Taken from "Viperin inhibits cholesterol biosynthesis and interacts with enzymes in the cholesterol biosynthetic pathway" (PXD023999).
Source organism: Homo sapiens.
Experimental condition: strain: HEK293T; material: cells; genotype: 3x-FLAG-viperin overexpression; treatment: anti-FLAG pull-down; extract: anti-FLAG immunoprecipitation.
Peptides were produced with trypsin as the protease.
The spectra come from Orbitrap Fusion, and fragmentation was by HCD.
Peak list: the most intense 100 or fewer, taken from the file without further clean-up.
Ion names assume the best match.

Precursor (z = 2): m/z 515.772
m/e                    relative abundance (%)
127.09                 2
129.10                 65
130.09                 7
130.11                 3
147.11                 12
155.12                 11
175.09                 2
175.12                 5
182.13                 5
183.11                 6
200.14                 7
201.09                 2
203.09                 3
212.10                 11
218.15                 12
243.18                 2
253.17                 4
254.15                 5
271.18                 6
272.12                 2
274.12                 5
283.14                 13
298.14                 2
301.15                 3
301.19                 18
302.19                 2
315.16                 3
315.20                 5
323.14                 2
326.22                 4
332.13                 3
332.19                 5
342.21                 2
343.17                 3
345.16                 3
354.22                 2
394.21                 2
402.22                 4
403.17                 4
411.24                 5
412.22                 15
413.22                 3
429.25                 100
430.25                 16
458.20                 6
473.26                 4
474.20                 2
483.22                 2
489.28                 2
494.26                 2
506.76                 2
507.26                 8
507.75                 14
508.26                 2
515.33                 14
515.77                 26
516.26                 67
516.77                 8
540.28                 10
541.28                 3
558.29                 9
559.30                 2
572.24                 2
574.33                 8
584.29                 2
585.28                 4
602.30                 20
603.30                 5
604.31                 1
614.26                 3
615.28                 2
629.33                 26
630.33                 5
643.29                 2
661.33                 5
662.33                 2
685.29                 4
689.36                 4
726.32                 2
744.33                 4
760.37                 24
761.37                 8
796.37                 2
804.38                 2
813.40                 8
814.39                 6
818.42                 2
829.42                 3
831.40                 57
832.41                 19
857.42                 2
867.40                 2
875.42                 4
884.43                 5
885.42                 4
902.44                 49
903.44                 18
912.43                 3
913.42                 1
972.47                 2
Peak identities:
- 147.11: y1 +K
- 218.15: y2 +A
- 332.19: y3 +N
- 429.25: y4 +P
- 558.29: y5 +E
- 629.33: y6 +A
- 315.16: y6^2
- 760.37: y7 +M
- 831.40: y8 +A
- 902.44: y9 +A
- 200.14: b2 +KA
- 271.18: b3 +A
- 402.22: b4 +M
- 473.26: b5 +A
- 602.30: b6 +E
- 813.40: b8 +PN
- 884.43: b9 +A
- 129.10: y1-H2O
- 130.09: y1-NH3
- 411.24: y4-H2O
- 412.22: y4-NH3
- 540.28: y5-H2O
- 885.42: y9-NH3
- 182.13: b2-H2O
- 183.11: b2-NH3
- 253.17: b3-H2O
- 254.15: b3-NH3
- 584.29: b6-H2O
- 585.28: b6-NH3
- 796.37: b8-NH3
- 867.40: b9-NH3
- 243.18: a3
- 506.76: precursor-H2O^2
- 507.26: precursor-NH3^2
- 515.77: precursor^2
- 175.09: internal-AM-CO
- 201.09: internal-AE
- 203.09: internal-AM
- 212.10: internal-PN
- 274.12: internal-AAM
- 283.14: internal-PNA
- 298.14: internal-AEP
- 332.13: internal-MAE
- 345.16: internal-AAMA
- 403.17: internal-AMAE
- 130.11: y1-H2O+i
- 413.22: y4-NH3+i
- 430.25: y4+i
- 541.28: y5-H2O+i
- 603.30: b6+i
- 604.31: b6+2i
- 630.33: y6+i
- 761.37: y7+i
- 832.41: y8+i
- 903.44: y9+i
Leading candidate: KAAMAEPNAK
Estimated confidence: almost certain, 99%
Other contenders: nothing close
Chemical formula: C43H75N13O14S; Monoisotopic mass: 1029.5277 Da; Backbone bonds with an ion: 9 of 9; Organism: Homo sapiens; Precursor neutral mass: 1029.529 Da